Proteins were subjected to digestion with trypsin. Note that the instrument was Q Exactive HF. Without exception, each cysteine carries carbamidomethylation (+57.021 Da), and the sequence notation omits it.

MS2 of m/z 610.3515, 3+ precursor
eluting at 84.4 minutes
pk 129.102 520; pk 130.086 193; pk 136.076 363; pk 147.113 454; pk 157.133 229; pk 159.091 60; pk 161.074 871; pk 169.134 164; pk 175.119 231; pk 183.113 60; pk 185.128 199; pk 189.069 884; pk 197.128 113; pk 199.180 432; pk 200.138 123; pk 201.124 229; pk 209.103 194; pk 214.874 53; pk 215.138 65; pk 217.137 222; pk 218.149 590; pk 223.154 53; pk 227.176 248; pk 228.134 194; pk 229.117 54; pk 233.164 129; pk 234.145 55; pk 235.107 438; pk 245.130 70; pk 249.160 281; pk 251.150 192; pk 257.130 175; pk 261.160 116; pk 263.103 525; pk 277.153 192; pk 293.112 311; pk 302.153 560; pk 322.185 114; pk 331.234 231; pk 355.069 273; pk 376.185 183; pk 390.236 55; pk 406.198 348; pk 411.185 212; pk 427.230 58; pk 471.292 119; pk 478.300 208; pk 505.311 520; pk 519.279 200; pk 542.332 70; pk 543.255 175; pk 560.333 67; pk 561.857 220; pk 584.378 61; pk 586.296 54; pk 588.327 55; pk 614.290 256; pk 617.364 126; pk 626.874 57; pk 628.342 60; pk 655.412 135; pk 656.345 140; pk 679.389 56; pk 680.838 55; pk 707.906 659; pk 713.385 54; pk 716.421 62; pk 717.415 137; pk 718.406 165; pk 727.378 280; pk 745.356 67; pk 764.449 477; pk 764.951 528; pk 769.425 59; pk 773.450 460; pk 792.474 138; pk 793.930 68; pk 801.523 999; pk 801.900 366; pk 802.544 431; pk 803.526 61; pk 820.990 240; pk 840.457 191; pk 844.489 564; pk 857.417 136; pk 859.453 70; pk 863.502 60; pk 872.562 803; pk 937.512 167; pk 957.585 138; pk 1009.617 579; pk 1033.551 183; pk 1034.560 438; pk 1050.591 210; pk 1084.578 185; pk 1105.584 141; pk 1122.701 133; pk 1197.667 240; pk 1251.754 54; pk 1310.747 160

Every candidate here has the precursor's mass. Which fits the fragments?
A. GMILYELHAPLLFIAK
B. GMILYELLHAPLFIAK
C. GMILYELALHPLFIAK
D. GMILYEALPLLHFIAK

It's A: GMILYELHAPLLFIAK.

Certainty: 0.99
Peak identities:
ion	m/z
y7	801.523
b2	189.069
a2	161.074
y8	872.562
y12++	707.906
y2	218.149
y9	1009.617
b3	302.153
y13++ M+1	764.951
y1-H2O	129.102
y9++	505.311
y13++	764.449
y1	147.113
imm. Y	136.076
internal LYE	406.198
y14++	820.990
y3	331.234
y2-NH3	201.124
y10++	561.857
y4	478.300
internal ILYE	519.279
y1-NH3	130.086
internal YELH	543.255
internal PLLFIA	655.412
y10	1122.701
y11-H2O++	617.364
y2-H2O	200.138
internal PLLF	471.292
internal LHA	322.185
internal PLLFI	584.378
internal ILY	390.236
y11	1251.754